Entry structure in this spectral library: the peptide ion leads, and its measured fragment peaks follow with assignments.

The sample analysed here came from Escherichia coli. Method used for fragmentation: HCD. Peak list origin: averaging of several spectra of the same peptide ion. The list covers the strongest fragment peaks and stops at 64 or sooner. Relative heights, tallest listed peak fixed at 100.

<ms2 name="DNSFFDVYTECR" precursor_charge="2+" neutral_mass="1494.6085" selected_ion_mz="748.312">
<mzs>101.071 110.072 120.081 129.102 130.087 134.993 136.076 143.081 143.118 147.113 157.134 159.092 169.134 171.113 173.129 175.119 185.056 187.145 197.128 201.124 202.082 204.134 207.113 212.066 213.051 215.139 230.077 235.107 242.150 271.105 278.128 281.088 282.072 285.192 289.115 296.196 299.099 313.187 317.109 317.219 341.220 357.178 385.264 401.145 407.170 412.256 419.156 446.167 464.175 502.343 508.220 671.280 739.361 770.350 885.376 911.585 912.576 968.596 1032.444 1083.622 1179.512 1182.699 1183.675 1266.548</mzs>
<intensities>7 22 46 32 10 10 27 12 35 20 6 12 9 57 11 25 12 6 21 13 10 30 14 14 10 6 61 8 78 8 19 7 7 16 11 10 69 71 38 12 7 13 5 11 8 9 19 15 4 6 25 61 9 48 81 14 8 41 100 47 31 17 10 21</intensities>
<annotation>"" "" "imm. F" "" "" "" "imm. Y" "" "" "" "" "" "" "" "" "y1" "" "" "" "" "a2" "" "SF-CO internal" "b2-H2O" "b2-NH3" "" "b2" "SF internal" "" "" "y2" "" "" "" "a3" "" "b3-H2O" "" "b3" "" "" "" "" "" "y3" "" "" "b4-H2O" "b4" "" "y4" "y5" "" "y6" "y7" "" "" "" "y8" "" "y9" "" "" "y10"</annotation>
</ms2>
Confidence in the match: confident, 99%

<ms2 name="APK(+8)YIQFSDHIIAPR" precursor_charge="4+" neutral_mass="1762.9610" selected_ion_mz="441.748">
<mzs>93.045 101.071 103.054 106.065 110.071 112.087 115.087 116.071 118.065 120.081 129.066 134.060 135.068 140.081 151.546 158.092 160.059 173.128 175.119 186.091 196.111 199.180 203.117 212.118 212.139 216.601 223.155 225.098 227.175 230.128 231.112 235.082 236.066 238.122 248.139 251.150 253.093 255.145 272.171 302.084 319.110 321.106 322.114 326.182 340.125 343.208 345.155 346.223 353.721 366.176 387.173 432.194 453.208 456.292 459.199 460.180 487.192 552.218 569.375 570.230 572.281 598.224 706.435 908.494</mzs>
<intensities>5 18 5 4 69 6 6 4 6 48 3 33 19 9 5 7 19 4 26 5 5 5 3 4 4 5 13 8 5 12 15 3 6 13 3 5 18 35 17 58 100 4 11 6 13 19 3 3 4 4 13 17 4 52 4 5 4 3 30 7 3 9 12 6</intensities>
<annotation>"" "imm. Q" "" "" "imm. H" "imm. R-NH3" "" "" "" "imm. F" "" "" "" "" "" "y1-NH3" "" "" "y1" "" "" "" "" "" "" "" "" "" "" "" "" "" "" "" "" "" "" "y2-NH3" "y2" "" "" "" "SDH-H2O internal" "y3-NH3" "SDH internal" "y3" "" "" "y6(2+)" "DHI internal" "" "" "SDHI internal" "y4" "" "" "FSDH internal" "" "y5" "" "" "" "y6" "y8"</annotation>
</ms2>
Confidence in the match: confident, 99%